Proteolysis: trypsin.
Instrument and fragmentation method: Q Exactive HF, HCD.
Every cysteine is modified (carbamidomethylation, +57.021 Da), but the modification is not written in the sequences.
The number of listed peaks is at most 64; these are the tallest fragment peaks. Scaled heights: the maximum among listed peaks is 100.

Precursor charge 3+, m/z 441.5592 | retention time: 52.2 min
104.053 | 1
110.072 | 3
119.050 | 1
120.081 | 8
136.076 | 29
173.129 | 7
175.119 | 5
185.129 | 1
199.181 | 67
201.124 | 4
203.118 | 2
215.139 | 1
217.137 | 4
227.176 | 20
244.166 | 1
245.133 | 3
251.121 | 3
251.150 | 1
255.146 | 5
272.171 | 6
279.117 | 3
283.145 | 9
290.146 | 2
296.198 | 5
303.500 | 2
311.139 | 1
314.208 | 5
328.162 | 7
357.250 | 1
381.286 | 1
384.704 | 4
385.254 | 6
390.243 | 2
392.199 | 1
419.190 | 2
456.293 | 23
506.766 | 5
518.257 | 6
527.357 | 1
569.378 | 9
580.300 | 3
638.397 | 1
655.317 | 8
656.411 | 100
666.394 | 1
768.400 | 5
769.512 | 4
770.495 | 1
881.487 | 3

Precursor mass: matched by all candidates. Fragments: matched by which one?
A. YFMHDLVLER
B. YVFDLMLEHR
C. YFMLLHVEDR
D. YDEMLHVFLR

C, YFMLLHVEDR.

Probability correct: 99%
Explained peaks:
imm. M: 104.053
imm. H: 110.072
imm. F: 120.081
imm. Y: 136.076
y1: 175.119
y4-NH3²⁺: 251.121
a2: 283.145
y2: 290.146
b2: 311.139
y5²⁺: 328.162
y6²⁺: 384.704
FML internal: 392.199
y3: 419.190
y8²⁺: 506.766
y4: 518.257
y9²⁺: 580.300
y5: 655.317
y6: 768.400
y7: 881.487